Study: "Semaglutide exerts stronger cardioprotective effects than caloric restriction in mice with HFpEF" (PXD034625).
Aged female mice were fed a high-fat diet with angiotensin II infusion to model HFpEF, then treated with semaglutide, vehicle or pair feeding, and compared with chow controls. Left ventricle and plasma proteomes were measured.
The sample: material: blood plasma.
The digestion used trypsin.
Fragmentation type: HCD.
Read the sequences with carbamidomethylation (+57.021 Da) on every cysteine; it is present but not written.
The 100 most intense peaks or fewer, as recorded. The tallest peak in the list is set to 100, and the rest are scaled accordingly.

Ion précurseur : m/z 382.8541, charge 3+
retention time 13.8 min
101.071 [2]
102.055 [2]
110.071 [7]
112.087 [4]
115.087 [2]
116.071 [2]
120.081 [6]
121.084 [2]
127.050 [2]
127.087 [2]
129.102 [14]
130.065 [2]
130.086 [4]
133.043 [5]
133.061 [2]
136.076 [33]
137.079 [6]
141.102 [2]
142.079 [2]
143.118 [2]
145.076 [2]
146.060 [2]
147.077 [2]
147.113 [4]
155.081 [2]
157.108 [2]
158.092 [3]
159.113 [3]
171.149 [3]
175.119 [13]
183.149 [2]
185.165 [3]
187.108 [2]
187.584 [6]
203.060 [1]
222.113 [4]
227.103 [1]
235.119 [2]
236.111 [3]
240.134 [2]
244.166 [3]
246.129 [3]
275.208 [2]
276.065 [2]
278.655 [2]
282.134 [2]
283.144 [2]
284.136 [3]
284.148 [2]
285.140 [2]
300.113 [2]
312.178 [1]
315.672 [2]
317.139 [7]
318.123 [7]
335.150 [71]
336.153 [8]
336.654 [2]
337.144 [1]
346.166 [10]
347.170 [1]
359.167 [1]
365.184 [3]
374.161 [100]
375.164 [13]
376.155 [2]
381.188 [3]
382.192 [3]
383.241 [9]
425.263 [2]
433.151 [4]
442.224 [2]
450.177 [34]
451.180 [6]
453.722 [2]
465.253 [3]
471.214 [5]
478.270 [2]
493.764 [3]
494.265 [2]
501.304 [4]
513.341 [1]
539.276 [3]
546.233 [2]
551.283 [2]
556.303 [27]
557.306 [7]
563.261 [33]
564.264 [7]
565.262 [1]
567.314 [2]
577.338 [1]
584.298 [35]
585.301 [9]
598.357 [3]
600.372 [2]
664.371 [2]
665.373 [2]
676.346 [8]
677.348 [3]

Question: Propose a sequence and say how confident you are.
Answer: RCGPLLDCR - 99%

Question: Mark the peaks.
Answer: 112.087 = R-NH3 immonium; 127.087 = internal GP-CO; 133.043 = C(cam) immonium; 155.081 = internal GP; 157.108 = y_1-H2O; 158.092 = y_1-NH3; 175.119 = y_1; 187.584 = b_3++; 227.103 = b_4-H2O++; 236.111 = b_4++; 276.065 = internal DC; 282.134 = y_4++; 284.136 = b_5-NH3++; 300.113 = b_2-NH3; 317.139 = b_2; 318.123 = y_2-NH3; 335.150 = y_2; 336.153 = y_2 13C; 346.166 = a_3; 347.170 = a_3 13C; 374.161 = b_3; 375.164 = b_3 13C; 433.151 = y_3-NH3; 450.177 = y_3; 451.180 = y_3 13C; 471.214 = b_4; 546.233 = y_4-NH3; 556.303 = a_5; 557.306 = a_5 13C; 563.261 = y_4; 564.264 = y_4 13C; 565.262 = y_4 13C2; 584.298 = b_5; 585.301 = b_5 13C; 676.346 = y_5; 677.348 = y_5 13C

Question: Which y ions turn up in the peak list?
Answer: y1, y2, y3, y4 and y5.

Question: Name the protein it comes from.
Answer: Hepatocyte growth factor-like protein (Mst1, P26928), residues 59 to 67.

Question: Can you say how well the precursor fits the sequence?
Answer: The error is -2.5 ppm relative to the theoretical m/z of 382.8551.

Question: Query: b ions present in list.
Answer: b2, b3, b4 and b5.